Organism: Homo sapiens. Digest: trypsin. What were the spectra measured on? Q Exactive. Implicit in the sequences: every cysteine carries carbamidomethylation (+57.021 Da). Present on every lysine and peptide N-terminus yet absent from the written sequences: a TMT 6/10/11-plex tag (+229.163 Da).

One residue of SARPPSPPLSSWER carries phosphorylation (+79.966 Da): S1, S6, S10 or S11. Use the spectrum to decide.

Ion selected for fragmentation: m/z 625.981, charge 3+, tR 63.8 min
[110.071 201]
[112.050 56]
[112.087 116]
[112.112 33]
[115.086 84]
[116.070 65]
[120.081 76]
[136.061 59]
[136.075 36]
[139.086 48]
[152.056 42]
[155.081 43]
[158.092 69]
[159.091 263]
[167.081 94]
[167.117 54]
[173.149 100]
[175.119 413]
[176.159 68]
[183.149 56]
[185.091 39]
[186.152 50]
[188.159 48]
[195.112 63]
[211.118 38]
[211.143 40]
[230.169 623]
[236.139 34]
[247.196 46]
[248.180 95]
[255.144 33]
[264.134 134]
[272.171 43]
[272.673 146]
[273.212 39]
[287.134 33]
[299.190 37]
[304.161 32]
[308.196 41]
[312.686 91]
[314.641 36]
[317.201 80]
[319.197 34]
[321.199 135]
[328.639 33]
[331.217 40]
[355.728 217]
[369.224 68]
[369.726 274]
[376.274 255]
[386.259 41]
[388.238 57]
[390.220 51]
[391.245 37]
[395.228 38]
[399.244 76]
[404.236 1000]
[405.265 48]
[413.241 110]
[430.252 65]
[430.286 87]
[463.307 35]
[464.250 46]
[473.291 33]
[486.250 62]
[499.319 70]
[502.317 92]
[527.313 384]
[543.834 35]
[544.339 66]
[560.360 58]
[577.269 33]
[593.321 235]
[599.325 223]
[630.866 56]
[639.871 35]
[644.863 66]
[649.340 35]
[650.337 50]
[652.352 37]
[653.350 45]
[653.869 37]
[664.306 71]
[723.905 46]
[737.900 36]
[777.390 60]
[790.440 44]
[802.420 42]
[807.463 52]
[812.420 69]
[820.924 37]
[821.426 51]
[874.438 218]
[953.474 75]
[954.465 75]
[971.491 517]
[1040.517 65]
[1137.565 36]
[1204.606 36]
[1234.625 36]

It is on S6, making the peptide SARPPS[Phospho]PPLSSWER. Checked against y5 at 664.306, y7 at 874.438 and y8 at 971.491: S6 fits, no fit for S10. The site that agrees with b3 2+ at 272.673, b4 2+ at 321.199 and b5 2+ at 369.726 is S6 and not S1. The signal assigned to y5 at 664.306, y7 at 874.438 and y8 at 971.491 is compatible with S6 and not with S11.

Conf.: 99%
Ions assigned: 112.087 imm R-NH3; 158.092 y1-NH3; 159.091 imm W; 167.117 int. PP-CO; 175.119 y1; 183.149 int. PL-CO; 195.112 int. PP; 211.143 int. PL; 230.169 intact tag; 272.673 b3 2+; 287.134 y2-NH3; 304.161 y2; 308.196 int. PPL; 312.686 b4-NH3 2+; 317.201 b1; 321.199 b4 2+; 369.726 b5 2+; 388.238 b2; 395.228 int. PPLS; 404.236 b6-H3PO4 2+; 486.250 y8 2+; 527.313 b3-NH3; 544.339 b3; 577.269 y4; 593.321 parent-H3PO4 3+; 644.863 b11-H3PO4 2+; 650.337 b10 2+; 664.306 y5; 737.900 b12-H3PO4 2+; 777.390 y6; 802.420 b13-H3PO4 2+; 807.463 b6-H3PO4; 874.438 y7; 953.474 y8-H2O; 954.465 y8-NH3; 971.491 y8; 1040.517 y9-H3PO4; 1137.565 y10-H3PO4; 1234.625 y11-H3PO4